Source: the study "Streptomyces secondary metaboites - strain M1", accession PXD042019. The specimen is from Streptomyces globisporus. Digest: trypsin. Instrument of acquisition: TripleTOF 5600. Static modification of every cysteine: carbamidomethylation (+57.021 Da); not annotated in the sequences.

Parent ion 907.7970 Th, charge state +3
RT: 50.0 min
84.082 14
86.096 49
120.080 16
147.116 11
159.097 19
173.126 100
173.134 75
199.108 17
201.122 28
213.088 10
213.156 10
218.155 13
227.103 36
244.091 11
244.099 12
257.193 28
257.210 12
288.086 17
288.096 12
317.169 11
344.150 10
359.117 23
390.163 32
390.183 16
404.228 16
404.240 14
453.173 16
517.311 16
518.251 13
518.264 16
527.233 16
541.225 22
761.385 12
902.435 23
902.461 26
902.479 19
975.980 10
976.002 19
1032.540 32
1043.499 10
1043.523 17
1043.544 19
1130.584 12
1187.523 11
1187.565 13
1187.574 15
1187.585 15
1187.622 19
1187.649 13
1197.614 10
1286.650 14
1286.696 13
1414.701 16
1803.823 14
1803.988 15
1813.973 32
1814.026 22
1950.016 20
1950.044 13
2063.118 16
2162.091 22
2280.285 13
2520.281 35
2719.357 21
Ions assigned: 404.228 y3 +WAK; 517.311 y4 +I; 1043.523 y8; 1130.584 y9 +S; 1187.585 y10 +G; 1286.650 y11 +V; 902.461 y15^2; 976.002 y16^2 +F; 1032.540 y17^2 +L; 201.122 b2 +SL; 541.225 b6-H2O; 173.126 a2; 244.091 int DGA; 359.117 int DDGA; 390.163 int PEY; 518.264 int PEYK; 84.082 imm(K-NH3); 86.096 imm(L/I); 120.080 imm(F)
Candidates:
1. SLDDGAVLFPEYKVGSPDWQIWAK [0.90]
Modified residues: none
Elemental formula: C128H185N29O37
Monoisotopic mass: 2720.3486 Da
Error: +7.5 ppm
Share of listed intensity explained: 37%
Cleavages seen: 10 of 23
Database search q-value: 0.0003
Source protein: UvrABC system protein A (Q8GMI3)
Protein positions: 188-211
Protein's organism: Streptomyces globisporus
Observed mass: 2720.369 Da
Residues the ladder does not order: S1-L2, D3-V7, P10-K13, P17-Q20, W22-K24